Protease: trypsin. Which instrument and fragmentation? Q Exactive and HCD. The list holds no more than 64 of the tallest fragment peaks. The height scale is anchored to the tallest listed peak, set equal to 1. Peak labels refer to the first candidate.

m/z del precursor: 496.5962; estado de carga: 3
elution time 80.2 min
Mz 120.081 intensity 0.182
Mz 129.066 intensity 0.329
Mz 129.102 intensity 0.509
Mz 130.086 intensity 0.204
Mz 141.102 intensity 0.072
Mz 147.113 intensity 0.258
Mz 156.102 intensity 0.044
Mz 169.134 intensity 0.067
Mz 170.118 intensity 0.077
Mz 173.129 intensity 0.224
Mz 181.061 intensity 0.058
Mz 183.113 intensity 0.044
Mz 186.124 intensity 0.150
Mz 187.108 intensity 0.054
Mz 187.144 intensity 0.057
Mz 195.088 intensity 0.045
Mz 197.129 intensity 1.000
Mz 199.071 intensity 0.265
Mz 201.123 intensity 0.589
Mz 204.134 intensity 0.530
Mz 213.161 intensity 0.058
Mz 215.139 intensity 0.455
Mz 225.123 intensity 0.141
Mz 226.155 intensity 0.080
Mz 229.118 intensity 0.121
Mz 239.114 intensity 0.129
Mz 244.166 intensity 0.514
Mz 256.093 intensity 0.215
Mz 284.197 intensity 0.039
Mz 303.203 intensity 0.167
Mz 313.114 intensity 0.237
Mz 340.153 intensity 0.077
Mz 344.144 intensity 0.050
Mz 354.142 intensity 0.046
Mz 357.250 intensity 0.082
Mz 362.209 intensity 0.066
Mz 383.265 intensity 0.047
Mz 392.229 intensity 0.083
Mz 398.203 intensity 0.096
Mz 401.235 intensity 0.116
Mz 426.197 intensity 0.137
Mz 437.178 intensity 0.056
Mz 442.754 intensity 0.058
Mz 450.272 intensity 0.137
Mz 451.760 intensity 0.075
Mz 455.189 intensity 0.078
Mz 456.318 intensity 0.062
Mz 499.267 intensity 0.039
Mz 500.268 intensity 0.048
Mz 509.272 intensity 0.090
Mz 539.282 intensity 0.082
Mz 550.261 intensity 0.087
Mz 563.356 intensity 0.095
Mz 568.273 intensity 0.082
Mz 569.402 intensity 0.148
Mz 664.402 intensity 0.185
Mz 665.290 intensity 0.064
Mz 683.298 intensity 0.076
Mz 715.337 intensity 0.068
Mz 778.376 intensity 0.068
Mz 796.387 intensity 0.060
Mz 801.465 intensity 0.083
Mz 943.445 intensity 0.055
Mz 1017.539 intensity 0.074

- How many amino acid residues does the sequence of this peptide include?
  Residues: 13.

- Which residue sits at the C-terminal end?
  K, lysine.

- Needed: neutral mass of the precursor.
  The m/z less the proton mass (1.00728), all multiplied by 3, is 1486.767 Da.

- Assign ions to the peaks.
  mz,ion
147.11,y1
204.13,y2
303.20,y3
450.27,y4
563.36,y5
664.40,y6
801.47,y7
401.24,y7++
451.76,y8++
1017.54,y9
509.27,y9++
129.10,y1-H2O
130.09,y1-NH3
186.12,y2-H2O
187.11,y2-NH3
392.23,y7-H2O++
442.75,y8-H2O++
500.27,y9-H2O++
225.12,b2-H2O
340.15,b3-H2O
215.14,a2
344.14,internal-DID
354.14,internal-DTH
362.21,internal-TIF
455.19,internal-DTHT
499.27,internal-HTIF
120.08,immonium F

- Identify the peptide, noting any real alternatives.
  1) EIDIDTHTIFVGK, 99%

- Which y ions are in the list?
  y1, y2, y3, y4, y5, y6, y7, y8 and y9.

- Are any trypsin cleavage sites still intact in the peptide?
  None were missed.